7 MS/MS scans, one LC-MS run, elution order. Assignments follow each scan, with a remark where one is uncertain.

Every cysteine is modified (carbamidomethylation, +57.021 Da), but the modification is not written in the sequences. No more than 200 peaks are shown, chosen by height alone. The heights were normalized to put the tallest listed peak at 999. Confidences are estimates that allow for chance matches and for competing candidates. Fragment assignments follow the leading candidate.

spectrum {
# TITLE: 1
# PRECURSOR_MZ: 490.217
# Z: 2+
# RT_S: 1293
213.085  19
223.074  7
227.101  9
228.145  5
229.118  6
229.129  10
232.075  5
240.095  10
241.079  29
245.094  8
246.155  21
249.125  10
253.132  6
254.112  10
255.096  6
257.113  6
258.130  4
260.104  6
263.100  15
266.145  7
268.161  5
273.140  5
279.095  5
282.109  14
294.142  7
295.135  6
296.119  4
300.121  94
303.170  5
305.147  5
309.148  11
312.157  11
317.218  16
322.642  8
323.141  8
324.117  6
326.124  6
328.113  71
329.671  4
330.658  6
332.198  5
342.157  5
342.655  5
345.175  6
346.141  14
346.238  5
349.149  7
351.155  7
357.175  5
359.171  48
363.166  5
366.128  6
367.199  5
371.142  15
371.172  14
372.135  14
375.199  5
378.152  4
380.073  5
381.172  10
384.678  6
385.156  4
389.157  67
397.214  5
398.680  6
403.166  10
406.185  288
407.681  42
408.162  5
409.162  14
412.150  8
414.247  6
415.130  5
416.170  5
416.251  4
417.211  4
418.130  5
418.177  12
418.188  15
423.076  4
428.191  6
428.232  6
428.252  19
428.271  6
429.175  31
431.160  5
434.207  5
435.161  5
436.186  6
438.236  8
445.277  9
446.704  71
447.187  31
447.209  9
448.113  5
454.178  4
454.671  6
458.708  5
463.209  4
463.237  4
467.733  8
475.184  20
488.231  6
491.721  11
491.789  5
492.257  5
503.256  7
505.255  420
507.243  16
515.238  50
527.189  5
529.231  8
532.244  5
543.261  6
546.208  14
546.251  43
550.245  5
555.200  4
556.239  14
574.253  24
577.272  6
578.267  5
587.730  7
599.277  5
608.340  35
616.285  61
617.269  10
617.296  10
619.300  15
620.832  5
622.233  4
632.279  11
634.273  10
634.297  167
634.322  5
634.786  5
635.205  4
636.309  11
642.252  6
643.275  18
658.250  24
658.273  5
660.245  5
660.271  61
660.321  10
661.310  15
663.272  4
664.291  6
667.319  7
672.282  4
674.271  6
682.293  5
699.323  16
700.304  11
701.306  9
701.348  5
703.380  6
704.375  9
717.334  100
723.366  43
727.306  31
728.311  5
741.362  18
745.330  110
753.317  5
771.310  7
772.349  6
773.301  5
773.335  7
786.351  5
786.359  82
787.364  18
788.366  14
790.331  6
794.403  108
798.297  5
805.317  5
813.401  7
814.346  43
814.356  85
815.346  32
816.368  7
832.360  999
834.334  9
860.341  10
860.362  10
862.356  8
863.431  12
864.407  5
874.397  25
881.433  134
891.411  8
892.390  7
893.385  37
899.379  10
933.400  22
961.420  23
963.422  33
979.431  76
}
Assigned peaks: y2 246.155; y3 375.199; y6^2 330.658; y7 717.334; y7^2 359.171; y8 832.360; b2 263.100; b8 805.317; y2-H2O 228.145; y2-NH3 229.129; y4-H2O 488.231; y7-H2O 699.323; y7-NH3 700.304; y8-H2O 814.346; y8-H2O^2 407.681; b2-H2O 245.094; precursor 979.431; y7-NH3 13C 701.306; y8-H2O 13C 815.346
First choice: FDGGPMEAR - tentative, 45% or FGDGPMEAR - doubtful, 25%

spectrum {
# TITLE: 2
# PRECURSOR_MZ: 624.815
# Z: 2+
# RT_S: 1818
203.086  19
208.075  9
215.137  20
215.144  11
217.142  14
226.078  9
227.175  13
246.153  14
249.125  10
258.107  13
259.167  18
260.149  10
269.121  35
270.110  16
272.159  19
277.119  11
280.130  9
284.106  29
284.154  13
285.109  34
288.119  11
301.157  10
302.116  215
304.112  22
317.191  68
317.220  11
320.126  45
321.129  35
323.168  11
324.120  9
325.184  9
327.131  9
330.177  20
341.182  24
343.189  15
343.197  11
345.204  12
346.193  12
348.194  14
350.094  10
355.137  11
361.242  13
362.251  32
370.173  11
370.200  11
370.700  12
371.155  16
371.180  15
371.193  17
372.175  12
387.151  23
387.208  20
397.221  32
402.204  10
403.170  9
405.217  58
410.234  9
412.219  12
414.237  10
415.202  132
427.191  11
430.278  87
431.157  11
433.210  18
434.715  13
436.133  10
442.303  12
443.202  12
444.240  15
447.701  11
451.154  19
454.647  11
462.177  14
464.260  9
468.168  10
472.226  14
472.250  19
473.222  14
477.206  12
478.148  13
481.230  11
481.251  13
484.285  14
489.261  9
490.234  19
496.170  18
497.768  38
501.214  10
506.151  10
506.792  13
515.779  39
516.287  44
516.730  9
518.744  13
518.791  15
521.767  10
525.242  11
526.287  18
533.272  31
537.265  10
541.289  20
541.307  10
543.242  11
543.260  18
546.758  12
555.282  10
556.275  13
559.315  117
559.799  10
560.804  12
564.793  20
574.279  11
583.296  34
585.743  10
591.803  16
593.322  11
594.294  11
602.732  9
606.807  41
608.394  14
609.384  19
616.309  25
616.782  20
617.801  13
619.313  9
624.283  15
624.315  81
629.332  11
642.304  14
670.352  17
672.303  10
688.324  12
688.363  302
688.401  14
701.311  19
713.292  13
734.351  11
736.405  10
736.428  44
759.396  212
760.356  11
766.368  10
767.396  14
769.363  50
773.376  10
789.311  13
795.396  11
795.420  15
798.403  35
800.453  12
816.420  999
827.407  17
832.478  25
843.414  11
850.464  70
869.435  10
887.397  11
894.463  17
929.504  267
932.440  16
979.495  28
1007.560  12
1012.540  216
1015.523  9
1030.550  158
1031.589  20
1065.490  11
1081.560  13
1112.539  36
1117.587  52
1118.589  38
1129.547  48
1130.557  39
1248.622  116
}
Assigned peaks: y2 246.153; y3 317.191; y4 430.278; y5 559.315; y6 688.363; y7 759.396; y8 816.420; y9 929.504; y10 1030.550; y10^2 515.779; y11 1117.587; b3 320.126; b4 433.210; b5 490.234; b9 932.440; y5-H2O 541.307; y6-H2O 670.352; y7-H2O^2 371.193; y8-H2O 798.403; y10-H2O 1012.540; b3-H2O 302.116; b4-H2O 415.202; b5-H2O 472.226; b6-H2O 543.260; b7-H2O 672.303; a4 405.217; precursor-NH3^2 616.309; precursor 1248.622; TL internal 215.137; GAE internal 258.107; TLG internal 272.159; TLGA internal 343.197; EEL internal 372.175; GAEE internal 387.151; y11 13C 1118.589
First choice: MSTLGAEELAAR - confident, 99%
PTMs: none | Calculated monoisotopic mass: 1247.6180 Da | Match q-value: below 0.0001 | Protein: Circularly permuted ATP-grasp type 2 protein (CCNA_01674, A0A0H3C758)

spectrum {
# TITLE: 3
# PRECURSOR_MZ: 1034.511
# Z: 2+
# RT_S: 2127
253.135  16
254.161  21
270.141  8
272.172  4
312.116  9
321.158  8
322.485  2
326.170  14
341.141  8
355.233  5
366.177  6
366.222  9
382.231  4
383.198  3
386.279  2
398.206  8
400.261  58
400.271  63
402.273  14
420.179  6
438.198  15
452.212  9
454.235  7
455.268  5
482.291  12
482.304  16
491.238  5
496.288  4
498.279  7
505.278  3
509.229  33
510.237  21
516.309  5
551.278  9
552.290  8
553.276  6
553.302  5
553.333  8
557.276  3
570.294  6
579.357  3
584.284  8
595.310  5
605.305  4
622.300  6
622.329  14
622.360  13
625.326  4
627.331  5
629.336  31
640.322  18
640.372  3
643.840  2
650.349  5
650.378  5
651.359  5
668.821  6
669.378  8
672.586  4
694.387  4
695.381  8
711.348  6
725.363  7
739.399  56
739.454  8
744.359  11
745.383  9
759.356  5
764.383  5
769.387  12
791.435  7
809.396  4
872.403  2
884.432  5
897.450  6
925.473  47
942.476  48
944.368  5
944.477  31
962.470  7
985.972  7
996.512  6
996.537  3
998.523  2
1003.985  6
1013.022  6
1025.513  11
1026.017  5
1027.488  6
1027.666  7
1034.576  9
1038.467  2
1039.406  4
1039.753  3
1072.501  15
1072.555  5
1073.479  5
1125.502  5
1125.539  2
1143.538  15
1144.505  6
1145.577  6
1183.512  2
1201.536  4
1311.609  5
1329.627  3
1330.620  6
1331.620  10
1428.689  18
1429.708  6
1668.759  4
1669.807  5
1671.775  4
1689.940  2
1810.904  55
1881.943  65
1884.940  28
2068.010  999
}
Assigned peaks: y3 400.271; y6 629.336; y7 744.359; y10 1072.501; y11 1143.538; y12 1329.627; y13 1428.689; y17 1810.904; y18 1881.943; b7 640.322; b8 739.399; b9 925.473; b10 996.512; b17 1668.759; y12-H2O 1311.609; y17-NH3^2 897.450; b6-H2O 509.229; precursor-H2O^2 1025.513; precursor 2068.010; b6-H2O 13C 510.237; precursor-H2O^2 13C 1026.017
First choice: ADAPATLVWAEAQDGGDPRK - fairly confident, 90%
PTMs: none | Calculated monoisotopic mass: 2067.0021 Da | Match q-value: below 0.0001 | Protein: Aminoacyl peptidase (CCNA_02753, A0A0H3C9W9)

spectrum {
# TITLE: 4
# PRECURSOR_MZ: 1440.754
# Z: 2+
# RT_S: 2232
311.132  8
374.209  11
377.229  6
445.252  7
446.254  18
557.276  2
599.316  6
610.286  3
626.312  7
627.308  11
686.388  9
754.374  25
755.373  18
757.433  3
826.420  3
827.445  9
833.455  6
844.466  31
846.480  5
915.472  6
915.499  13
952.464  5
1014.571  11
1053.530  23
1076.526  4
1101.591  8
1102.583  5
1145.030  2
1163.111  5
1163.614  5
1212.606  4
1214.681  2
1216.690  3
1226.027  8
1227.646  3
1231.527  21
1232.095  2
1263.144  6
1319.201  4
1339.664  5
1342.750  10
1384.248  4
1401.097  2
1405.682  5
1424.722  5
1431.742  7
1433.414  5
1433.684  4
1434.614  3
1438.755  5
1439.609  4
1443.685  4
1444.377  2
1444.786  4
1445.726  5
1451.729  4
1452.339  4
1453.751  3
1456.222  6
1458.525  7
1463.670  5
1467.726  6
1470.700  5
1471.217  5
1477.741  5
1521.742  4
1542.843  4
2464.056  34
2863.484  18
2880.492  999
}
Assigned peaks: y3 374.209; y4 445.252; y6 686.388; y7 757.433; y8 844.466; y9 915.499; y10 1014.571; y11 1101.591; y12 1214.681; y13 1342.750; y23^2 1163.111; y26^2 1319.201; b6 627.308; b8 826.420; b10 1053.530; b13 1339.664; b14 1467.726; y8-NH3 827.445; b6-NH3 610.286; b15-NH3 1521.742; a6 599.316; precursor-H2O^2 1431.742; precursor 2880.492; y23^2 13C 1163.614
First choice: DQIAQAQANIGTQQAQISVASAQLAQAR - fairly confident, 90%
PTMs: none | Calculated monoisotopic mass: 2879.4849 Da | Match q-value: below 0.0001 | Protein: Multidrug resistance efflux pump (CCNA_02174, A0A0H3CA08)

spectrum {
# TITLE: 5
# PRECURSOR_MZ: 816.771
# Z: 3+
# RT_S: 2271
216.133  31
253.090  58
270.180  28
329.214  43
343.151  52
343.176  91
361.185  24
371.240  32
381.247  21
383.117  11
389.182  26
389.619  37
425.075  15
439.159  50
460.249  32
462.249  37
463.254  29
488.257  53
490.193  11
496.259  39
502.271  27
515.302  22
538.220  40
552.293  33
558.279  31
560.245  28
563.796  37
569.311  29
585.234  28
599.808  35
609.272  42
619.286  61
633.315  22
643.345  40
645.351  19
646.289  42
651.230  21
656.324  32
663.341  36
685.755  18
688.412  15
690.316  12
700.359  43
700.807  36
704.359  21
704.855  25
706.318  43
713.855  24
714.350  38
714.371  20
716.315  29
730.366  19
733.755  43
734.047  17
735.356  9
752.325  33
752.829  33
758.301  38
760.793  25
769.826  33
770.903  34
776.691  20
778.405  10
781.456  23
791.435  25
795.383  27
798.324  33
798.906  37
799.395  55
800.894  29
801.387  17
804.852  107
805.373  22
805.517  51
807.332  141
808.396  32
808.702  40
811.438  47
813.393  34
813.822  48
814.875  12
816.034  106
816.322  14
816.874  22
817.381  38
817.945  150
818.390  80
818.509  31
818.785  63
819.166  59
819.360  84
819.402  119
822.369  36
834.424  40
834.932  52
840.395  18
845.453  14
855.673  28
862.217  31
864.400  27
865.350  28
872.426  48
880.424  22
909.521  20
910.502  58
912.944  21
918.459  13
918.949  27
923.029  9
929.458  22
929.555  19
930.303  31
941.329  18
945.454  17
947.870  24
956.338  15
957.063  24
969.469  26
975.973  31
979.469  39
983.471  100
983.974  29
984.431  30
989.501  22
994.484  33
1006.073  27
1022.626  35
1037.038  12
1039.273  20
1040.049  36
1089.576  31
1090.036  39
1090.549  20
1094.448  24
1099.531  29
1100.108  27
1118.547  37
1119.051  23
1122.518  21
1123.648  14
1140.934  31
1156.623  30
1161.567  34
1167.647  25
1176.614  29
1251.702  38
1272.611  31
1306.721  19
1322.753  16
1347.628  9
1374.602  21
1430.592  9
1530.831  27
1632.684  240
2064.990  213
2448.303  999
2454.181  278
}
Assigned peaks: y3 371.240; y7 781.456; y9 909.521; y11 1123.648; y12 1251.702; y13 1322.753; y15 1530.831; b2 253.090; b4 439.159; b5 538.220; b6 609.272; b7 706.318; b8 819.402; b9 918.459; b10 989.501; b11^2 563.796; b13^2 663.341; b14^2 713.855; b16^2 798.906; b17^2 834.424; b14-H2O^2 704.855; precursor 2448.303; b14^2 13C 714.350; b17^2 13C 834.932
First choice: HDADVAPLVAHAQTIGAPELAVPR - fairly confident, 90%
PTMs: none | Calculated monoisotopic mass: 2447.2921 Da | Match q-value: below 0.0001 | Protein: Acyl-acyl carrier protein synthetase (CCNA_01807, A0A0H3C7G6)

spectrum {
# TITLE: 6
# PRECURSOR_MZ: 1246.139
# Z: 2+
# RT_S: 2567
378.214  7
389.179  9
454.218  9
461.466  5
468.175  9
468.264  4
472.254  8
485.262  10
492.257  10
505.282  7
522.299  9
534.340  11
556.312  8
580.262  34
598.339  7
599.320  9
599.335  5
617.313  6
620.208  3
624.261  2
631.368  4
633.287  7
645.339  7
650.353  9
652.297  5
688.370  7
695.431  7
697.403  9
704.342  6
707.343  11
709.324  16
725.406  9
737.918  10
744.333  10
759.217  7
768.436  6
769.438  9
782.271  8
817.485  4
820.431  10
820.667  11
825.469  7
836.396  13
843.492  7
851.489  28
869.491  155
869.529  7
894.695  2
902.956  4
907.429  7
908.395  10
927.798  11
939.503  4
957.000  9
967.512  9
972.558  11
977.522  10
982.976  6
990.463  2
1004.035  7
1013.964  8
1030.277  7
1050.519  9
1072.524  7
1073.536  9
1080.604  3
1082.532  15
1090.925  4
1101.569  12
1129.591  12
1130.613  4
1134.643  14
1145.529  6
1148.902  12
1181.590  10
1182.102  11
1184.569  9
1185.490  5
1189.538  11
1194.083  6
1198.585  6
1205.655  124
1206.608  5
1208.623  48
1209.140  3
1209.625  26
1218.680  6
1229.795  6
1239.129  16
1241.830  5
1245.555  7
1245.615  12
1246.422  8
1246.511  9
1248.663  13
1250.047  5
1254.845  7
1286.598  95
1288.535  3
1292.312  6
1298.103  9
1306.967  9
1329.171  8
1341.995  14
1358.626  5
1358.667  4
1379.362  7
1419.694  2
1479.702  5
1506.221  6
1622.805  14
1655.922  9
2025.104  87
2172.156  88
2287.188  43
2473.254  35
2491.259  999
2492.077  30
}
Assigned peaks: y5 580.262; y8 836.396; y9 907.429; y12 1189.538; y13 1286.598; y17 1622.805; y22^2 1072.524; b5 598.339; b7 768.436; b8 869.491; b11 1134.643; b12 1205.655; b17 1655.922; b21 2025.104; b22 2172.156; b23 2287.188; b24^2 1208.623; y6-H2O 633.287; b8-H2O 851.489; b21-H2O^2 1004.035; precursor 2491.259
First choice: AYLHLGLTPPAAPPGQAQGALFDEG - fairly confident, 90%
PTMs: none | Calculated monoisotopic mass: 2490.2543 Da | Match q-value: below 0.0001 | Protein: Holliday junction branch migration complex subunit RuvB (ruvB, B8H454)

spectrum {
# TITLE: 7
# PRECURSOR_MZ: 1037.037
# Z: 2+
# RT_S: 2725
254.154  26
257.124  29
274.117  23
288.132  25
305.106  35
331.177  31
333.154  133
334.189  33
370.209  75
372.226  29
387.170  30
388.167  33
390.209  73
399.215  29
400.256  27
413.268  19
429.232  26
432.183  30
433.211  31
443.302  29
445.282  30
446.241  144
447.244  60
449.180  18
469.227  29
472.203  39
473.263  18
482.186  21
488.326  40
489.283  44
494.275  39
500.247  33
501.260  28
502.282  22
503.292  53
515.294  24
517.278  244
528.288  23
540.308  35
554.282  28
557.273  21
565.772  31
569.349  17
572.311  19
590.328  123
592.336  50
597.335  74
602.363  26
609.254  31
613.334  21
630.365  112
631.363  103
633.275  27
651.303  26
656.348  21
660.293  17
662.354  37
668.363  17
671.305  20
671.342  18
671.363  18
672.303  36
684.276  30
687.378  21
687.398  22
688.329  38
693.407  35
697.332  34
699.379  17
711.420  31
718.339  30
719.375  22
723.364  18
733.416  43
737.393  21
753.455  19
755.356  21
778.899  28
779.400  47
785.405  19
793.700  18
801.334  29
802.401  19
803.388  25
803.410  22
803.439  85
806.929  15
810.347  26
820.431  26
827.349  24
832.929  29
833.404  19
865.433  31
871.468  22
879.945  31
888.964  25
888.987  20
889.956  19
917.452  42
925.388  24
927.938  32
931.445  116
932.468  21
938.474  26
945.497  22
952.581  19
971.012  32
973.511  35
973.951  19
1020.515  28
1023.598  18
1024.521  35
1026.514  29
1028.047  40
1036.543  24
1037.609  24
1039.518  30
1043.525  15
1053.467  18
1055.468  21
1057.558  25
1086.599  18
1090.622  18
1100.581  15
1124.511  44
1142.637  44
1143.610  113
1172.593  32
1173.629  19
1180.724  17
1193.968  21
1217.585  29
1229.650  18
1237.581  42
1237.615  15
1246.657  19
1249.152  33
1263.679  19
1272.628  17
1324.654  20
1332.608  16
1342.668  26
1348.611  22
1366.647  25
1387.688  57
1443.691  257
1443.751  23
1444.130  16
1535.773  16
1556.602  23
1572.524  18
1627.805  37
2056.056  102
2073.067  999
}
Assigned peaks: y4 390.209; y5 503.292; y6 590.328; y9 803.439; y10 932.468; y12 1142.637; y15 1443.691; y16^2 778.899; y17 1627.805; b3 333.154; b4 446.241; b5 517.278; b6 630.365; b7 687.378; b8 802.401; b9 931.445; y6-H2O 572.311; y20-H2O^2 971.012; b5-NH3 500.247; b6-NH3 613.334; b13-NH3 1324.654; a5 489.283; a6 602.363; precursor-H2O^2 1028.047; precursor 2073.067; FLAI internal 445.282; EPLE internal 469.227; b4 13C 447.244; y16^2 13C 779.400
First choice: NAFLAIGDEPLEAAASLGASR - fairly confident, 90%
PTMs: none | Calculated monoisotopic mass: 2072.0538 Da | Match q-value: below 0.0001 | Protein: Molybdenum transport system permease (CCNA_00332, A0A0H3C521)

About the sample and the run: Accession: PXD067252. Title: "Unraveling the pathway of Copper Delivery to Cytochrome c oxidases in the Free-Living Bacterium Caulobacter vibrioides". Taxon: Caulobacter vibrioides NA1000. Conditions of this sample: strain: NA1000; material: whole cells. The digest was prepared with trypsin. The measurements were made on timsTOF Pro.